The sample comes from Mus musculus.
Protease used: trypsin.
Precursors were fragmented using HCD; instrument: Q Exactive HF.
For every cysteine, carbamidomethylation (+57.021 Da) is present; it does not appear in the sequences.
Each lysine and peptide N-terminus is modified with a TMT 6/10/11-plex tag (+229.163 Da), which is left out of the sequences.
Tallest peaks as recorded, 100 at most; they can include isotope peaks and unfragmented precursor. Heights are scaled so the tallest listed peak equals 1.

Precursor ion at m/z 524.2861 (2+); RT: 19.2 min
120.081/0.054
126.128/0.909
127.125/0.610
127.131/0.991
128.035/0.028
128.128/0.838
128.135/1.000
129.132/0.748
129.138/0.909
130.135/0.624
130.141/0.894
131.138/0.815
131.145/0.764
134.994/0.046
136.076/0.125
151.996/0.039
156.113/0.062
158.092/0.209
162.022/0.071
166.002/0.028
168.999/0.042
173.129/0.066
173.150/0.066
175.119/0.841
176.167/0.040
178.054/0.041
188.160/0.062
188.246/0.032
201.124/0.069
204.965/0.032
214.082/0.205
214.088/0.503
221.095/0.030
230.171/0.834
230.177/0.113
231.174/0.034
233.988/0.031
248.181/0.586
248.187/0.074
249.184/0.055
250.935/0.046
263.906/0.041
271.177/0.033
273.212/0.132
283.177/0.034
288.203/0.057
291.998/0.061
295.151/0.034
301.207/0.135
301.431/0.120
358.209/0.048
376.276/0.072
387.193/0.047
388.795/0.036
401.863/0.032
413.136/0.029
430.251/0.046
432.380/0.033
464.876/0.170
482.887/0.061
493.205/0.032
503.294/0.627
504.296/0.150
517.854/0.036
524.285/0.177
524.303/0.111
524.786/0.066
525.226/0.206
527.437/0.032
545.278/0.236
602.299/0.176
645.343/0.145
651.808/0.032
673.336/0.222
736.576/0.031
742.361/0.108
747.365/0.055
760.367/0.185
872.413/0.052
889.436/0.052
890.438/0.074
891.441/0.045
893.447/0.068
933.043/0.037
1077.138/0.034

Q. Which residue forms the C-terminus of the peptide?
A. Arginine (R)

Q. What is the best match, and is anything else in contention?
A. AEDGASLR
How sure: confident
Alternative assignments: none close

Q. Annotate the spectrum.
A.
| m/z | ion |
|---|---|
| 128.135 | tag reporter |
| 127.131 | tag reporter |
| 129.138 | tag reporter |
| 126.128 | tag reporter |
| 130.141 | tag reporter |
| 175.119 | y(1) |
| 128.128 | tag reporter |
| 230.171 | cleaved tag |
| 131.138 | tag reporter |
| 131.145 | tag reporter |
| 129.132 | tag reporter |
| 503.294 | y(5) |
| 130.135 | tag reporter |
| 127.125 | tag reporter |
| 545.278 | b(3) |
| 673.336 | b(5) |
| 158.092 | y(1)-NH3 |
| 760.367 | b(6) |
| 524.285 | prec(2+) |
| 602.299 | b(4) |
| 504.296 | y(5) M+1 |
| 645.343 | a(5) |
| 301.207 | b(1) |
| 273.212 | a(1) |
| 742.361 | b(6)-H2O |
| 524.786 | prec(2+) M+1 |
| 288.203 | y(2) |
| 747.365 | y(7) |
| 358.209 | y(3)-NH3 |
| 430.251 | b(2) |
| 231.174 | cleaved tag M+1 |
| 271.177 | y(2)-NH3 |

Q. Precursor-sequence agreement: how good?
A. Expected m/z 524.2852; deviation +1.6 ppm.